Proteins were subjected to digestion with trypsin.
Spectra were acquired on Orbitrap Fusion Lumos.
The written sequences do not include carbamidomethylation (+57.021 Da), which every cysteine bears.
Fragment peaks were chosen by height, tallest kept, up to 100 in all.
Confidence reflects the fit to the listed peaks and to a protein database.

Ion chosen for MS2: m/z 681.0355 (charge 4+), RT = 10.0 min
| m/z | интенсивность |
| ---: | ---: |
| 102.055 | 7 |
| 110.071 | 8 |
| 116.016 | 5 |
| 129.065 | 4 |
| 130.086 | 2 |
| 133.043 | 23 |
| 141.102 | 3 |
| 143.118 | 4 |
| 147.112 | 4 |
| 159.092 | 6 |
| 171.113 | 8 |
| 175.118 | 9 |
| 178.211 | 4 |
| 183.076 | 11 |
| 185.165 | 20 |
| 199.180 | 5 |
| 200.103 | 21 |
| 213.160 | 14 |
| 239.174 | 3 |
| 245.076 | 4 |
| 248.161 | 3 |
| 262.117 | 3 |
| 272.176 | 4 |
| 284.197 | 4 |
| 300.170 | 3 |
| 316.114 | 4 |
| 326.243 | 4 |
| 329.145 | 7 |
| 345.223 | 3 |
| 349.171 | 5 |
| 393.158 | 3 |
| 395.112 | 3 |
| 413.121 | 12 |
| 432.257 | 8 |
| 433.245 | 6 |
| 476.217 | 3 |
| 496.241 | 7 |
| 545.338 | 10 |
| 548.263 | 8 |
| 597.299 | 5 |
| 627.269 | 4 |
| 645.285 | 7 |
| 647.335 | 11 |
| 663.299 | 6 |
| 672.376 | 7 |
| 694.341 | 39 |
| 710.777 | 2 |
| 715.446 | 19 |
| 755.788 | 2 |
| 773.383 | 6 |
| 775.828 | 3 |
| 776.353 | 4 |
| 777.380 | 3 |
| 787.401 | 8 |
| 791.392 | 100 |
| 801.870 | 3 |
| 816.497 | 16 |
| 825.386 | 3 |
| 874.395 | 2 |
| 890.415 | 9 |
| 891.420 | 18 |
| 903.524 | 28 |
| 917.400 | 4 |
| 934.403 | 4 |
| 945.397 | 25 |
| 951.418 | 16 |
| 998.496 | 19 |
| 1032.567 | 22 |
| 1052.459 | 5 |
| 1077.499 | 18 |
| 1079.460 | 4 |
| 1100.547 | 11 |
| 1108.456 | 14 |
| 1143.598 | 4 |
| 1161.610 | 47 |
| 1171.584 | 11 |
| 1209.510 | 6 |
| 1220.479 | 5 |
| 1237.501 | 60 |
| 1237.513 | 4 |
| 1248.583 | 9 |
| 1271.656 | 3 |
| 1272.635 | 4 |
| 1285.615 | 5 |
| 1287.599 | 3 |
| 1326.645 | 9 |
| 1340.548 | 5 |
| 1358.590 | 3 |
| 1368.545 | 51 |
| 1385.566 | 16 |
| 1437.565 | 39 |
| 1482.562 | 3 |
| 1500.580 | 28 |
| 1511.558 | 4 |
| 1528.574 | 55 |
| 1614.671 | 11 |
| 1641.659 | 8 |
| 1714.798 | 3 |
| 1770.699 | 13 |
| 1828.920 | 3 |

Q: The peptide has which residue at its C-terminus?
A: Lysine, symbol K.

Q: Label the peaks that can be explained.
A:
147.112: y1 +K
349.171: y3 +SD
496.241: y4 +F
694.341: y6 +PT
791.392: y7 +P
951.418: y8 +C
476.217: y8++
413.121: b3 +CDH
945.397: b9
1108.456: b10 +Y
1237.501: b11 +E
1368.545: b12 +M
1528.574: b13 +C
1641.659: b14 +I
1770.699: b15 +E
130.086: y1-NH3
773.383: y7-H2O
934.403: y8-NH3
395.112: b3-H2O
755.788: b13-H2O++
133.043: a1
917.400: a9
1209.510: a11
1340.548: a12
1500.580: a13
129.065: int. AG
143.118: int. GI-CO
171.113: int. GI
645.285: int. PPTFSD
102.055: immonium E
110.071: immonium H

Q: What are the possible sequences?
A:
#1 CDHPAGGIHYEMCIECPPTFSDK (confident)

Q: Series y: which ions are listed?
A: y1, y3, y4, y6, y7 and y8.

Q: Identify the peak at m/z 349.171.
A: At m/z 349.171: y3, corresponding to the last 3 residues (SDK), charge 1+.

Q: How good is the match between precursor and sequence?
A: The expected m/z is 681.0355, making the error 0.0 ppm.